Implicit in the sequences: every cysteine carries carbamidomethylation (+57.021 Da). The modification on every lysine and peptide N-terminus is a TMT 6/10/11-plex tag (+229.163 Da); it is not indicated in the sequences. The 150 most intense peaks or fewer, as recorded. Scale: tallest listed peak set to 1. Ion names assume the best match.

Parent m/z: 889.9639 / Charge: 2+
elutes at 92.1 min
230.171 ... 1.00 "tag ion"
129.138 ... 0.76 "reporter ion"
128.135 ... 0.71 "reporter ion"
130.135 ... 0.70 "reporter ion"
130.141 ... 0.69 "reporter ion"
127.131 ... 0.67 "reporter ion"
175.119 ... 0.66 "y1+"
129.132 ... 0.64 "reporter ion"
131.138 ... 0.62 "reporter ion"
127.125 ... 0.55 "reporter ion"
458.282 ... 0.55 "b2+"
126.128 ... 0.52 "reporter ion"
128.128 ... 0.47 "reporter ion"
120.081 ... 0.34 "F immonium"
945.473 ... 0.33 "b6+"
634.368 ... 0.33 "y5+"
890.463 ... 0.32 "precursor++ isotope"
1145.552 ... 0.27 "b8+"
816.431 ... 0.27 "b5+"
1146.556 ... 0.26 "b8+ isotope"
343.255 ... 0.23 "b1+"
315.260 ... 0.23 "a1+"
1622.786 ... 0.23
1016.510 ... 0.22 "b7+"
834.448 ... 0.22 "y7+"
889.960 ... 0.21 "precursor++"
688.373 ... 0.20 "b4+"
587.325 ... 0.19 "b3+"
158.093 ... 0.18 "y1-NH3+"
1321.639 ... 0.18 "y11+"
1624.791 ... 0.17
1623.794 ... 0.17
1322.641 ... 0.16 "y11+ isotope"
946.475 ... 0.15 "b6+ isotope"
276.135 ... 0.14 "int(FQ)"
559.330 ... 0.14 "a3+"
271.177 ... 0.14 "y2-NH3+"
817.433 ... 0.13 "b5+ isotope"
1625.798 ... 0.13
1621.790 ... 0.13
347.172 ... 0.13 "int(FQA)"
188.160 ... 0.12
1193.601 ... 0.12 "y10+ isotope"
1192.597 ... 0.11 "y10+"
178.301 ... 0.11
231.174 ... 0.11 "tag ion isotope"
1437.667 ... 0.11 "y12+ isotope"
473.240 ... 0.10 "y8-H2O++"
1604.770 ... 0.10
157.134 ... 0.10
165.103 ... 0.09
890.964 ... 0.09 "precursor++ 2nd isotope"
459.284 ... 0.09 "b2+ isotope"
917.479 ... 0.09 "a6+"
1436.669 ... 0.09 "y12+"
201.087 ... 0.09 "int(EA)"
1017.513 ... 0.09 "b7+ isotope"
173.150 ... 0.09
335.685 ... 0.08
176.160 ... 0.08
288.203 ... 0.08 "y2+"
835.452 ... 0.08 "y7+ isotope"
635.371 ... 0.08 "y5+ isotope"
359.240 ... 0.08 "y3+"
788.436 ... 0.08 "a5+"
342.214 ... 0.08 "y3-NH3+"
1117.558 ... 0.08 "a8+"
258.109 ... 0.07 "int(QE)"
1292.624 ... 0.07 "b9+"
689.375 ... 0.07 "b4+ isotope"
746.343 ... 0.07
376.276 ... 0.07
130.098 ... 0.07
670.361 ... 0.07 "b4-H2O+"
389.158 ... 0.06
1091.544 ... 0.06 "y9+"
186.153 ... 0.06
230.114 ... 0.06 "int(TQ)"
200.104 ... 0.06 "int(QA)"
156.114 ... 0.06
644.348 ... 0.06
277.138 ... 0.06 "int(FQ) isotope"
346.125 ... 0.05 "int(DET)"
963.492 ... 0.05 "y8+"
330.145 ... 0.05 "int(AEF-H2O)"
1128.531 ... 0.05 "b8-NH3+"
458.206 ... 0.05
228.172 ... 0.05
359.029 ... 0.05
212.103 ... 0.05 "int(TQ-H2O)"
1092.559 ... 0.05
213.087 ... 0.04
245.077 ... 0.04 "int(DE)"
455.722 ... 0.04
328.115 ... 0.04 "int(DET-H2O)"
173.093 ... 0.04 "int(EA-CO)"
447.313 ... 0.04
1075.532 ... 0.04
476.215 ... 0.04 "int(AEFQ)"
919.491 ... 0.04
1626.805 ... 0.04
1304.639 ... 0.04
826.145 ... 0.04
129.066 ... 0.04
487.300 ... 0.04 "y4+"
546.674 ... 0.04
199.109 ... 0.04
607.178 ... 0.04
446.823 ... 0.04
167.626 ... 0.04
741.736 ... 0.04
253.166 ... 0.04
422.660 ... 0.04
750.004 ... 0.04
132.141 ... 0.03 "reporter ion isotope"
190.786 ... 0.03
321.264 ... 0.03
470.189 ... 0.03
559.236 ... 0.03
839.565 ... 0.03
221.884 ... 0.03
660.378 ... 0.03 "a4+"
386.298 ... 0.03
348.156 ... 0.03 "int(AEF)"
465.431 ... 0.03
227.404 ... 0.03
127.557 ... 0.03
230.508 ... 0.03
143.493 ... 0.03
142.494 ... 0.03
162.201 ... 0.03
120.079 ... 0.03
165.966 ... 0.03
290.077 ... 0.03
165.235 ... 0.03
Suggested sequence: LDETQEAEFQALR 99%
Modifications: only the fixed ones
Theoretical neutral mass: 1777.9049 Da
Mass error: +4.7 ppm
Explained intensity: 82%
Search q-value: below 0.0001
Precursor neutral mass: 1777.913 Da
Order taken from the database: none

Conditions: The analysed material came from Mus musculus. Conditions of this sample: material: spinal cord, Triton X-100 insoluble fraction; extract: 0.5% Triton X-100 insoluble fraction. Proteolysis was carried out with trypsin. Measurements were performed with Orbitrap Fusion Lumos as the instrument.